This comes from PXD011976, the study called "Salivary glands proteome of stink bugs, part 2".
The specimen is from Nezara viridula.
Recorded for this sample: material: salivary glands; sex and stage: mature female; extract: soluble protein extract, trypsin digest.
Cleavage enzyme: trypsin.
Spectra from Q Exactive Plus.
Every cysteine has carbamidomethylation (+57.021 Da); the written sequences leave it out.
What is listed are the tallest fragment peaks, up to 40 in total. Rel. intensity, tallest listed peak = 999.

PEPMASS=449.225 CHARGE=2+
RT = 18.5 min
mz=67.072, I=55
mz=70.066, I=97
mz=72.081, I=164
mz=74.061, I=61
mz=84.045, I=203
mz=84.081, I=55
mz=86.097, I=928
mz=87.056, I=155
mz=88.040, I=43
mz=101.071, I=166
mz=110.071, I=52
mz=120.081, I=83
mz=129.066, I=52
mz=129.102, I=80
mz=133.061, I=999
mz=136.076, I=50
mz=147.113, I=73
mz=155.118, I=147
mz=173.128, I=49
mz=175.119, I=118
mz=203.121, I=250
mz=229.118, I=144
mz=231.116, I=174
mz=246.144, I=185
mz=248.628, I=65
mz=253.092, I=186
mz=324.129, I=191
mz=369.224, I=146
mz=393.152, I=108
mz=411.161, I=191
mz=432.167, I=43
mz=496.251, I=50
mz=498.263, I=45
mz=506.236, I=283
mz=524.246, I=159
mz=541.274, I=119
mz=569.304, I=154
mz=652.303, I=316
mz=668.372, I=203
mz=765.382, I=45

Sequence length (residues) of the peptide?
Length: 8 residues.

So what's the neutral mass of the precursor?
It comes to 896.435 Da, via (m/z − 1.00728) × 2.

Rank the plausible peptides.
DHASIQLN
Probability correct: 0.99

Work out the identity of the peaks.
84.045 is immonium Q-NH3; 86.097 is immonium L/I; 87.056 is immonium N; 88.040 is a1; 101.071 is immonium Q; 110.071 is immonium H; 133.061 is y1; 229.118 is y2-NH3; 246.144 is y2; 253.092 is b2; 324.129 is b3; 393.152 is b4-H2O; 411.161 is b4; 496.251 is a5; 506.236 is b5-H2O; 524.246 is b5; 652.303 is b6; 765.382 is b7

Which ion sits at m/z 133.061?
The peak at m/z 133.061 is assigned to y1, which represents the last residue (N), charge 1+.

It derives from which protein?
40S ribosomal protein S21 (NEZAVI_LOCUS11274, A0A9P0HIL9), residues 28 to 35.

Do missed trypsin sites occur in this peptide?
None were missed.